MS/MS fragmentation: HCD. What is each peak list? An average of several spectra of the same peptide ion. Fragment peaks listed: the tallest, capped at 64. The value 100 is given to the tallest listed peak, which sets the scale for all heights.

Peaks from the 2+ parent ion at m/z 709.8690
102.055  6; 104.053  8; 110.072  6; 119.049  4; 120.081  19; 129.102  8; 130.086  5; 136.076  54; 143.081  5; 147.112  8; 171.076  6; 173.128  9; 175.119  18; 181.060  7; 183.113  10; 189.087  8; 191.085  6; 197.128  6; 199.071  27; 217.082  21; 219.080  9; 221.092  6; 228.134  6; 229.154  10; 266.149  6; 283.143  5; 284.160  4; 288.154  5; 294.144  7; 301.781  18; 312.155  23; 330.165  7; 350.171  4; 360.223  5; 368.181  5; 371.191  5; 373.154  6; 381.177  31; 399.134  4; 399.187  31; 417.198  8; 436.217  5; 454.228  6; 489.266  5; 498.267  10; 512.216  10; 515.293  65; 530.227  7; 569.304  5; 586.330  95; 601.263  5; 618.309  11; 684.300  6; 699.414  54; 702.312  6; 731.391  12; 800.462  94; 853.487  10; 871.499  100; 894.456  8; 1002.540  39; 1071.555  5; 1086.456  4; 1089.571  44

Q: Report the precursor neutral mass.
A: 1417.723 Da, found by subtracting 1.00728 from the m/z and multiplying the difference by 2.

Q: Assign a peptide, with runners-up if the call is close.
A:
  ESLSMATIAPTAAR 99%

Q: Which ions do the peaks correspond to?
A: 102.055: a1, 104.053: imm(M), 143.081: internal AA, 175.119: y1, 189.087: a2, 191.085: internal SM-CO, 199.071: b2-H2O, 217.082: b2, 219.080: internal SM, 288.154: internal SLS, 312.155: b3-H2O, 330.165: b3, 399.187: b4-H2O, 417.198: b4, 498.267: y5-NH3, 515.293: y5, 530.227: b5-H2O, 569.304: y6-NH3, 586.330: y6, 601.263: b6-H2O, 699.414: y7, 702.312: b7-H2O, 800.462: y8, 853.487: y9-H2O, 871.499: y9, 1002.540: y10, 1071.555: y11-H2O, 1089.571: y11

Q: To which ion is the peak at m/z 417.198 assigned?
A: m/z 417.198 is b4: the first 4 residues (ESLS), charge 1+.

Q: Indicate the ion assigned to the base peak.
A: m/z 871.499 corresponds to y9, i.e. the last 9 residues (ATIAPTAAR), charge 1+.

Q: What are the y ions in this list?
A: y1, y5, y6, y7, y8, y9, y10 and y11.

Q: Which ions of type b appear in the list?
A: b2, b3 and b4.